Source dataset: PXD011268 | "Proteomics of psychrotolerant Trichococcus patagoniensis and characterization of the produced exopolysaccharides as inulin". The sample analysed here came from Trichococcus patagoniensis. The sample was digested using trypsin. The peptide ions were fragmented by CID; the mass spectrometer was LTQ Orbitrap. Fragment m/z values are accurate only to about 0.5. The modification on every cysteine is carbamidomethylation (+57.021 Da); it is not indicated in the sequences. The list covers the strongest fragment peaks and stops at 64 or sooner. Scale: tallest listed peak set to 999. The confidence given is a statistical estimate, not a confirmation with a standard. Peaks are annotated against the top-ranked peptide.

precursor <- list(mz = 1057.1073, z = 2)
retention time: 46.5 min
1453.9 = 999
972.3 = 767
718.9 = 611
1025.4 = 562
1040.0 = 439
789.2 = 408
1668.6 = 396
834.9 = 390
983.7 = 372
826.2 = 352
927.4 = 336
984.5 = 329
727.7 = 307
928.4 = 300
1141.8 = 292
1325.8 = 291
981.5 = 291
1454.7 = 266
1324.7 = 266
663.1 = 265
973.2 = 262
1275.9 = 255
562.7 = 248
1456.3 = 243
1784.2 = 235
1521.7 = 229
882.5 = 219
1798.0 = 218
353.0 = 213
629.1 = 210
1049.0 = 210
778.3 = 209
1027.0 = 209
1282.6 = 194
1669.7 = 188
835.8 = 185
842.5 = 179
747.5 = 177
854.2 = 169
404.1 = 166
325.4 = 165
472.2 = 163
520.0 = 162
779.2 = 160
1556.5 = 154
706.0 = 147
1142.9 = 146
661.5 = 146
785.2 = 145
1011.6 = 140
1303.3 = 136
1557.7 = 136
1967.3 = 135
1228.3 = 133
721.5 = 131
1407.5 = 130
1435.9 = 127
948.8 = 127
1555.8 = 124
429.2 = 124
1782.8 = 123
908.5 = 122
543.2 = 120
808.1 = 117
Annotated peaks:
  629.1 y7
  972.3 y10
  1324.7 y13
  663.1 y13^2
  1453.9 y14
  727.7 y14^2
  785.2 y15^2
  927.4 y19^2
  983.7 y20^2
  789.2 b8
  1555.8 b15
  778.3 b15^2
  1668.6 b16
  834.9 b16^2 or y16^2
  973.2 y10 M+1
  1454.7 y14 M+1
  1669.7 b16 M+1
Candidate sequences:
* FIGGAVDEPVRPFVAILGGAK - 90%
PTMs: none; Elemental formula: C99H157N25O26; Error: +12.7 ppm; Explained intensity: 37%; Bonds covered: 9 of 20; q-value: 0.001; Species: Trichococcus patagoniensis; Residues the ladder does not order: G3-V6, P9-R11, P12-V14, L17-K21